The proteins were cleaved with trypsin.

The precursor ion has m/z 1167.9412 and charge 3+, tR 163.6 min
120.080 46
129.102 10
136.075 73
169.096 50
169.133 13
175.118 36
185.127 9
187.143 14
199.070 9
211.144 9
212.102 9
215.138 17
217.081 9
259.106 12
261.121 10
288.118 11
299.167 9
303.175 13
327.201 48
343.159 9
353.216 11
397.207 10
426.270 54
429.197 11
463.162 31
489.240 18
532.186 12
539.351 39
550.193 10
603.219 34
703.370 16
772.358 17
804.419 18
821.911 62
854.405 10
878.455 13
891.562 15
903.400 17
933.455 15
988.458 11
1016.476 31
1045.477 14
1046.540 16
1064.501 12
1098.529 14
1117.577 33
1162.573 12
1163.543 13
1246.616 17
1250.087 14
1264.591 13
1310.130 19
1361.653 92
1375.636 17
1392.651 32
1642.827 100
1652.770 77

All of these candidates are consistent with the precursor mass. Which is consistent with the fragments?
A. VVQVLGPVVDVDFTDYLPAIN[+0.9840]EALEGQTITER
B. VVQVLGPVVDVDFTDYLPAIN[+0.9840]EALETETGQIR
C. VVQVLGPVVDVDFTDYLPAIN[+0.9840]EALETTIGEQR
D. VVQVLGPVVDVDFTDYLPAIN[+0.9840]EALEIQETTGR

C, peptide VVQVLGPVVDVDFTDYLPAIN[+0.9840]EALETTIGEQR. Matched b and y ions per candidate: 14 for A, 15 for B, 17 for C and 14 for D.

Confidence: 0.99
Ions assigned: [(120.080, "imm. F"), (136.075, "imm. Y"), (169.096, "int PA"), (175.118, "y1"), (185.127, "int AI"), (187.143, "int TI-CO"), (199.070, "int TD-H2O"), (211.144, "int LP"), (215.138, "int TI"), (217.081, "int TD"), (303.175, "y2"), (327.201, "b3"), (353.216, "int GPVV"), (397.207, "int PAIN[+0.9840]"), (426.270, "b4"), (429.197, "int VDVD"), (489.240, "y4"), (539.351, "b5"), (703.370, "y6"), (804.419, "y7"), (821.911, "y15²⁺"), (878.455, "y16²⁺"), (891.562, "b9"), (933.455, "y8"), (1046.540, "y9"), (1117.577, "y10"), (1246.616, "y11"), (1361.653, "y12"), (1642.827, "y15")]